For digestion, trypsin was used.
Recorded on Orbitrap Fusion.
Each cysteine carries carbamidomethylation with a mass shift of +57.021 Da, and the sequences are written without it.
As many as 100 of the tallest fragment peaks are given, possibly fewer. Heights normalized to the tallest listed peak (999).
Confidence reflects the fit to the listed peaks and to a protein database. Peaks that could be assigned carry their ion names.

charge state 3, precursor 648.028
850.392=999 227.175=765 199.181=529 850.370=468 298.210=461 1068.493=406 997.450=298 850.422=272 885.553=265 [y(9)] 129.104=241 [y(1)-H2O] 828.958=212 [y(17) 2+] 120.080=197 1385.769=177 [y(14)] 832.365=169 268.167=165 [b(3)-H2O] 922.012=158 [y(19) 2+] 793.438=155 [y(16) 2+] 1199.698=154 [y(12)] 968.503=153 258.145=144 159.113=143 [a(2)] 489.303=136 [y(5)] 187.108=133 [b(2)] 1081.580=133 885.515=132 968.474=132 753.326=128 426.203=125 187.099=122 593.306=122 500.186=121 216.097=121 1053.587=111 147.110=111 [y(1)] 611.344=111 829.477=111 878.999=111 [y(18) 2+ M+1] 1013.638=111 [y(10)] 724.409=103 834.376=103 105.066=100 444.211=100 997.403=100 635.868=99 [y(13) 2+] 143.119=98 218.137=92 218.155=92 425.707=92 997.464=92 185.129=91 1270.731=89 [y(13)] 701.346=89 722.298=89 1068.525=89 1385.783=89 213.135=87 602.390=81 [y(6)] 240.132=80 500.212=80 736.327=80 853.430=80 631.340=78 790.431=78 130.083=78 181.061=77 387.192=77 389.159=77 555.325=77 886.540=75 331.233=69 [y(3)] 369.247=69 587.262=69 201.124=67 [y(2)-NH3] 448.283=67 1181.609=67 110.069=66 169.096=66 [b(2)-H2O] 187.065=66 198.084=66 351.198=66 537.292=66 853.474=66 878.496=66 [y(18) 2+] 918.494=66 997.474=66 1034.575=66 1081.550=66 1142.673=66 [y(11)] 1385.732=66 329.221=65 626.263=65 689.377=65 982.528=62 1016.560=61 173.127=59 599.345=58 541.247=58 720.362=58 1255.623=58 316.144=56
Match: VSVASLDAGEKPSVISAIAK
Chance of being right: 99%
PTMs: none; Theoretical neutral mass: 1941.0783 Da; Bonds covered: 14 of 19; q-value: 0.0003